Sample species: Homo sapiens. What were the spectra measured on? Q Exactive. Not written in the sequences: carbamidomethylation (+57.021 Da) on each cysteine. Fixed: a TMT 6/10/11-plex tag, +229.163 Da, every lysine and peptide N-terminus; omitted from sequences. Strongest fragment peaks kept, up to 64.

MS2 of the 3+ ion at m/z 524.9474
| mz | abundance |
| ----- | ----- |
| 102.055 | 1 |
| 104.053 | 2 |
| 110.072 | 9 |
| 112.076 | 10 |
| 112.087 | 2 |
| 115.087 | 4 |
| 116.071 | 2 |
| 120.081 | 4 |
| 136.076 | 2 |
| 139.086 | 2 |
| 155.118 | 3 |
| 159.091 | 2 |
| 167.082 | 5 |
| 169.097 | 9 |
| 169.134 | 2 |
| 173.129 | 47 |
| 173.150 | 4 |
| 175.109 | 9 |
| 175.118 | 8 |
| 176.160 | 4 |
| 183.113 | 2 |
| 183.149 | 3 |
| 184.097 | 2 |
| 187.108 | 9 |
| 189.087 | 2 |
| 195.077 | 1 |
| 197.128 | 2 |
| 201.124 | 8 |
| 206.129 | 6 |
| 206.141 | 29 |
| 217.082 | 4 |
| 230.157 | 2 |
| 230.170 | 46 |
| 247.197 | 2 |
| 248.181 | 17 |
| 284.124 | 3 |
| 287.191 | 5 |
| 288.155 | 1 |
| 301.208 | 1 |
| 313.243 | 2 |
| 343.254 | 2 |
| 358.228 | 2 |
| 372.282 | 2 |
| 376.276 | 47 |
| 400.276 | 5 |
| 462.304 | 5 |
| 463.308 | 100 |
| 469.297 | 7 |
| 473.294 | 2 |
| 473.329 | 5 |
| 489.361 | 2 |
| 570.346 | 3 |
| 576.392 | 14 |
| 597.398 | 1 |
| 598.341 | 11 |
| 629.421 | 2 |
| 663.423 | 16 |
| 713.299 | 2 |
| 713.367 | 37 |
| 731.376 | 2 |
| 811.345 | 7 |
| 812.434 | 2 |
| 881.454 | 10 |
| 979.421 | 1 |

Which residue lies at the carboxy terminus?
K = lysine.

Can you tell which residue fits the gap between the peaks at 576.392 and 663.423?
The difference is 87.031, which corresponds to serine (S), residue mass 87.032.

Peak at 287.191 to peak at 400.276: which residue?
The residue matching the gap of 113.085 is leucine or isoleucine (L/I), residue mass 113.084.

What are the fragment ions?
376.276 [y1], 463.308 [y2], 576.392 [y3], 663.423 [y4], 287.191 [b1], 400.276 [b2], 811.345 [b5], 469.297 [b3-H3PO4], 598.341 [b4-H3PO4], 713.367 [b5-H3PO4], 812.434 [b6-H3PO4], 372.282 [a2], 169.097 [int VS-H2O], 173.129 [int SI-CO], 183.113 [int SI-H2O], 187.108 [int VS], 201.124 [int SI], 288.155 [int SIS], 102.055 [imm E], 230.170 [intact tag]

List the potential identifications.
1. GLS[+79.9663]EDVSISK | 0.99

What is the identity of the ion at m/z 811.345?
Ion: b5. m/z: 811.345. Corresponds to the first 5 residues (GLSED), charge 1+.

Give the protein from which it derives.
116 kDa U5 small nuclear ribonucleoprotein component (EFTUD2, Q15029), residues 942 to 951.

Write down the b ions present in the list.
b1, b2 and b5.